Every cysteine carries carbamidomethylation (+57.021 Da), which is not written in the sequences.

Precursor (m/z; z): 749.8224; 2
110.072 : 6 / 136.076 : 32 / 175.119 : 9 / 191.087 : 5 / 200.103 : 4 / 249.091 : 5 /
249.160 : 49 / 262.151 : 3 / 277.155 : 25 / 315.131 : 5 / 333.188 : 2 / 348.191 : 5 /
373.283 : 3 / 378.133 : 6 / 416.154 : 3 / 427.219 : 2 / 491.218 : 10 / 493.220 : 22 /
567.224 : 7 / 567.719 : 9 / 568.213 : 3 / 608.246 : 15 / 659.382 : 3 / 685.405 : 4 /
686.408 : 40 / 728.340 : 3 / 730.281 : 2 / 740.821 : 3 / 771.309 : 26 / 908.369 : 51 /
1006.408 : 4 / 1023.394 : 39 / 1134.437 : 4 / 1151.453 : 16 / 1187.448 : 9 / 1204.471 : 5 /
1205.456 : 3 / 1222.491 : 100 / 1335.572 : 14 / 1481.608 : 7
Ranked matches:
1) YIAQDHYDCASR (99%)
Mods: only the fixed ones
Elemental formula: C63H91N19O22S
Monoisotopic mass: 1497.6307 Da
Error: -0.3 ppm
Cleavages seen: 11 of 11
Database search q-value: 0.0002
Protein match: ATP synthase subunit beta (atpD, A0ABY3YZ45)
Position in protein: 366-377
Taxon: Streptomyces rimosus
Observed mass: 1497.630 Da
Peaks accounted for: 110.072 (immonium H), 136.076 (immonium Y), 175.119 (y1+), 200.103 (internal-AQ), 249.160 (a2+), 262.151 (y2+), 277.155 (b2+), 315.131 (internal-AQD), 333.188 (y3+), 348.191 (b3+), 416.154 (internal-DHY), 493.220 (y4+), 567.224 (y9-H2O++), 567.719 (y9-NH3++), 608.246 (y5+), 728.340 (b6+), 740.821 (precursor-H2O++), 771.309 (y6+), 908.369 (y7+), 1023.394 (y8+), 1134.437 (y9-NH3+), 1151.453 (y9+), 1204.471 (y10-H2O+), 1205.456 (y10-NH3+), 1222.491 (y10+), 1335.572 (y11+)

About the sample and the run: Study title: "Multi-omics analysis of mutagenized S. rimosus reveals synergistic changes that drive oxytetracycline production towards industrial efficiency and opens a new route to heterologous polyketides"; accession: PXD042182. The sample comes from Streptomyces rimosus subsp. rimosus. Sample details: material: cells. The peptides result from digestion with trypsin. Instrument of acquisition: Q Exactive HF. Fragments with a clear isotope pattern were recalculated as singly charged ions.